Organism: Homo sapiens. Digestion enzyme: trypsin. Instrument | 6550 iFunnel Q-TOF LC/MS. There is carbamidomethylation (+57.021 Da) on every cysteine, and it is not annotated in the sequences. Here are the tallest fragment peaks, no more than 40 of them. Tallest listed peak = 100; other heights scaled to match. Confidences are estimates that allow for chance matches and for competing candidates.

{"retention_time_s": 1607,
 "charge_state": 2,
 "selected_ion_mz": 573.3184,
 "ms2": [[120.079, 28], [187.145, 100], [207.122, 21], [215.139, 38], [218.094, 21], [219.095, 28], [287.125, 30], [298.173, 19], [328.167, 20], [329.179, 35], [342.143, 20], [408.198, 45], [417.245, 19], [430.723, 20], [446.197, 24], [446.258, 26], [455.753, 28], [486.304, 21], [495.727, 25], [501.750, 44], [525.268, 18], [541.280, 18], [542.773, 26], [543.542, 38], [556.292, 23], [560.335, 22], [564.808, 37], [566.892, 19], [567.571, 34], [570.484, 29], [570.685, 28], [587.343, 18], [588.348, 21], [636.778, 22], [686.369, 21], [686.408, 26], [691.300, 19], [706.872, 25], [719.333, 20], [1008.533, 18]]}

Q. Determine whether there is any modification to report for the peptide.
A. None to report.

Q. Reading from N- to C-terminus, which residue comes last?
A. The residue is arginine (R).

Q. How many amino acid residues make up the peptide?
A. The peptide has 10 residues.

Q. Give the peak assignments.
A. 187.15 a2 | 215.14 b2 | 298.17 int VTP | 329.18 b3 | 486.30 y4 | 541.28 b5-H2O | 564.81 prec-NH3^2 | 587.34 y5 | 686.41 y6

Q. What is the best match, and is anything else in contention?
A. TLNMVTPTLR [0.99]